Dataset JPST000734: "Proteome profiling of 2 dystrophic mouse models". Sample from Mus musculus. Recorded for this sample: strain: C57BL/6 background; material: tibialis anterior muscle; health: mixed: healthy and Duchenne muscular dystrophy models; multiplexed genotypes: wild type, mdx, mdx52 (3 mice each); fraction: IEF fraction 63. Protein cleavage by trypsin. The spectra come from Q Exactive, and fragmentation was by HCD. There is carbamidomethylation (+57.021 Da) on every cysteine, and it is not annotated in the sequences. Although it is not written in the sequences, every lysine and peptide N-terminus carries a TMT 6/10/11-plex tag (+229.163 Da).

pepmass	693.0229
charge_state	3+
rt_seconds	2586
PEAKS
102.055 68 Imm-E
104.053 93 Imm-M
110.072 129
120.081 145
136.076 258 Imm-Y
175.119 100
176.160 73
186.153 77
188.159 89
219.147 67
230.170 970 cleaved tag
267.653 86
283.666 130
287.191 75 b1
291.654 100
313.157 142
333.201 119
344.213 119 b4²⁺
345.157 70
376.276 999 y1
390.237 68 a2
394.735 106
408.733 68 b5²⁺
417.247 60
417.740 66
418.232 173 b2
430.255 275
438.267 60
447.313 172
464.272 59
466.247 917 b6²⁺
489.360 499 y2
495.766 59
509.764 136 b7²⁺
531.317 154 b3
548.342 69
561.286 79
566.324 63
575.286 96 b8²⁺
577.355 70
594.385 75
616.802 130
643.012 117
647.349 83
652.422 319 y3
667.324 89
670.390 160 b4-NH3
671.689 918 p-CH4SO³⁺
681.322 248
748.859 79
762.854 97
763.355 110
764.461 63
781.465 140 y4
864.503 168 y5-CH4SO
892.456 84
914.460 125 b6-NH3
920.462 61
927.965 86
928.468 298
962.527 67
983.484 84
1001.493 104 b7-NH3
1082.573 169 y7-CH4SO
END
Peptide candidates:
  GMLREDSMM[+15.9949]EYLK | 90%
  GMLREDSM[+15.9949]MEYLK | 10%
Formula: C83[13C]8H151N19[15N]2O27S3 | Calculated monoisotopic mass: 2076.0460 Da | Precursor mass error: +0.4 ppm | Share of listed intensity explained: 62% | Bonds covered: 12 of 12 | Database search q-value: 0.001 | From protein: Radixin (Rdx, P26043) | Position in protein: 181-193 | Residues whose order the peaks leave open: none